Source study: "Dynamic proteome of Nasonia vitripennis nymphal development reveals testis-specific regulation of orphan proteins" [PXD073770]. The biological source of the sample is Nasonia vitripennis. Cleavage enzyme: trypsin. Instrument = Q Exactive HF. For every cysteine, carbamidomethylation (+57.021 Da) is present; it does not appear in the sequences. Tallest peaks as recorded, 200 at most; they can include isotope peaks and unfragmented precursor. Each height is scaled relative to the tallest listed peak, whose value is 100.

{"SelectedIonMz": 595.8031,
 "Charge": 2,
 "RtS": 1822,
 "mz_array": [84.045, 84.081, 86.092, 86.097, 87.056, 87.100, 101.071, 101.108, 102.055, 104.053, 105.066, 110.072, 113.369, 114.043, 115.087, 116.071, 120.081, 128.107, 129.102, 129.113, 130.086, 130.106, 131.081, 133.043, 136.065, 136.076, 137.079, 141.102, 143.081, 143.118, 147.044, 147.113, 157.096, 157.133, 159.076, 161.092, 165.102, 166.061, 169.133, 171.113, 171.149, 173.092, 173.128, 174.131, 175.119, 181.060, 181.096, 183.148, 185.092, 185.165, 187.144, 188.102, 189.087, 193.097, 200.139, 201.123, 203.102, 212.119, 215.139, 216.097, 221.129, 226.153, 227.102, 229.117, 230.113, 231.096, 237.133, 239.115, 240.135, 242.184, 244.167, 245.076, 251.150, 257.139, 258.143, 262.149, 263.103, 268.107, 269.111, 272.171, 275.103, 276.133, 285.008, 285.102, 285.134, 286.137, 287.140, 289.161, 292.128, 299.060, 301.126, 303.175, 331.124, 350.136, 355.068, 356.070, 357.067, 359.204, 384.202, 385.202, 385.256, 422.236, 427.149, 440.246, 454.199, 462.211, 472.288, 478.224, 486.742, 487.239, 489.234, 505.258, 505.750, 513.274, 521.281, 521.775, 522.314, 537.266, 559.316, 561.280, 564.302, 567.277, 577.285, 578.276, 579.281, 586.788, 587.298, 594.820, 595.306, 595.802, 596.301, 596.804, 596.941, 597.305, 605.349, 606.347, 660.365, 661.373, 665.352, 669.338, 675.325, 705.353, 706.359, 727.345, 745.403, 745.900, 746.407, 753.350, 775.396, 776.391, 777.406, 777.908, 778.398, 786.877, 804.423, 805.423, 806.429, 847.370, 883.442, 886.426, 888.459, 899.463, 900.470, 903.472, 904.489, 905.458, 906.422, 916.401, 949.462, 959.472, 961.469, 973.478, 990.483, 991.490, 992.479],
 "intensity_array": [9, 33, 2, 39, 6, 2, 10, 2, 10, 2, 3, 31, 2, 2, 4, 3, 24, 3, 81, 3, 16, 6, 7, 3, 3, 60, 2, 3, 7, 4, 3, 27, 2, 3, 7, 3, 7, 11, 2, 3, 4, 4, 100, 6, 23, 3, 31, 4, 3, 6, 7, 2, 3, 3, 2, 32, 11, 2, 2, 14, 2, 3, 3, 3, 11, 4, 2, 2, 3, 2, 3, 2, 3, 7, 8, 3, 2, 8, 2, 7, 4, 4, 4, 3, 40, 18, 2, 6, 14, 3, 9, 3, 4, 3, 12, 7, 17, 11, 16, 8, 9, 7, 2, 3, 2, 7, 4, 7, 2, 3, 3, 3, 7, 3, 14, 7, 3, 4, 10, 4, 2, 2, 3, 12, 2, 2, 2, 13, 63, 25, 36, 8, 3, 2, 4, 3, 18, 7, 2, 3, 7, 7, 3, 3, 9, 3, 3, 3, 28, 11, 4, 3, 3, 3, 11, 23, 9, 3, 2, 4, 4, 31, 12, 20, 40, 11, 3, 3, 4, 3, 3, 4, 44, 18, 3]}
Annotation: y1 at 175.119; y2 at 272.171; y3 at 359.204; y4 at 472.288; y5 at 559.316; y6 at 660.365; y7 at 775.396; y9 at 990.483; b2 at 201.123; y8-NH3 at 886.426; y9-H2O^2+ at 486.742; y9-NH3^2+ at 487.239; a2 at 173.128; p-NH3^2+ at 587.298; p^2+ at 595.802; int(SQD) at 331.124; Imm-Q-NH3 at 84.045; Imm-L/I at 86.097; Imm-Q at 101.071; Imm-R at 129.113; Imm-L/I iso1 at 87.100; a2 iso1 at 174.131; p^2+ iso1 at 596.301; p^2+ iso2 at 596.804; p^2+ iso3 at 597.305; y6 iso1 at 661.373; y9 iso1 at 991.490
ID: SISQDTSLSPR, probability 99%
Formula: C48H83N15O20
Matched intensity: 28%